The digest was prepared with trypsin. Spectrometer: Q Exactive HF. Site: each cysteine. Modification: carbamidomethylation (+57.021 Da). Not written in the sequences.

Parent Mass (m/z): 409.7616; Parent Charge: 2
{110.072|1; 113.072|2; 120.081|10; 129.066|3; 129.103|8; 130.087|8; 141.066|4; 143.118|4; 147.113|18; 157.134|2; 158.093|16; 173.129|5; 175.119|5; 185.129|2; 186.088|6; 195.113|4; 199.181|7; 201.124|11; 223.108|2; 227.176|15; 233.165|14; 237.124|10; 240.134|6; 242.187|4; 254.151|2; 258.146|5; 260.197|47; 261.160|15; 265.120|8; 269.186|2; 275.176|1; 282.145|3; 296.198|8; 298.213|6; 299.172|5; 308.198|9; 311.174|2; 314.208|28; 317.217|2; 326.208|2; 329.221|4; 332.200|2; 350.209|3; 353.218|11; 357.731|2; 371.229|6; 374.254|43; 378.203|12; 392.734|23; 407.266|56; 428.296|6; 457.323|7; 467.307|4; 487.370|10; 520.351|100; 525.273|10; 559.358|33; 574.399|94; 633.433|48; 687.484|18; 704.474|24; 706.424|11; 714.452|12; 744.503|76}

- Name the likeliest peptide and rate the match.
  NALLFLK
Conf.: 99%
Close rivals: -

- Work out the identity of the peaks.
  120.081 → imm F
129.103 → y1-H2O+
130.087 → y1-NH3+
147.113 → y1+
158.093 → a2+
186.088 → b2+
242.187 → y2-H2O+
260.197 → y2+
282.145 → b3-NH3+
298.213 → ALL internal
299.172 → b3+
407.266 → y3+
520.351 → y4+
633.433 → y5+
704.474 → y6+